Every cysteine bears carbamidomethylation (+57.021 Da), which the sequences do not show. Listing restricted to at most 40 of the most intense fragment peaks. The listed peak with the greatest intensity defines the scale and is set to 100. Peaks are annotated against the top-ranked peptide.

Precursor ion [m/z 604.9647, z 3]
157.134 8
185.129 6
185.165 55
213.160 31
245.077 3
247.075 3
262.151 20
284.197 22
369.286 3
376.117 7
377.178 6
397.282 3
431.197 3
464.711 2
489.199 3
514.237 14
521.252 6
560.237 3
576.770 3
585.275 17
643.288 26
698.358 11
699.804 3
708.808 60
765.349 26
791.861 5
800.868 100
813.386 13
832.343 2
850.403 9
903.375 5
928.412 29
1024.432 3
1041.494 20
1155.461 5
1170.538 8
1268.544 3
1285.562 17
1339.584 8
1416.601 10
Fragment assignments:
262.151	y2
377.178	y3
514.237	y4
585.275	y5
698.358	y6
813.386	y7
928.412	y8
464.711	y8^2
1041.494	y9
521.252	y9^2
1170.538	y10
1285.562	y11
643.288	y11^2
1416.601	y12
708.808	y12^2
765.349	y13^2
800.868	y14^2
850.403	y15^2
213.160	b2
284.197	b3
397.282	b4
576.770	y10-18^2
1268.544	y11-17
699.804	y12-18^2
791.861	y14-18^2
185.165	a2
369.286	a4
157.134	int. AL-28
185.129	int. AL
245.077	int. DE
247.075	int. MD
376.117	int. MDE
431.197	int. ALMD
489.199	int. LMDE
Candidate sequences:
#1 LVALMDELDDLAHDSR (99%)
Modified residues: none
Matched intensity: 96%
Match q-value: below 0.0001
Measured neutral mass: 1811.872 Da
Stretches of unproven order: S15-R16

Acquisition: Source organism: Ferrimicrobium acidiphilum DSM 19497. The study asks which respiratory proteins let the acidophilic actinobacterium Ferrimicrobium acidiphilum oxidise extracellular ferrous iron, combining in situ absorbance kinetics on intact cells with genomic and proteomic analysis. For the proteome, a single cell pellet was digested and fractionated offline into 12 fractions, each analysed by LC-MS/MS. Sample conditions: strain: DSM 19497; material: cells. Proteins were proteolysed with trypsin. MS2 spectra: HCD, acquired on Orbitrap Fusion.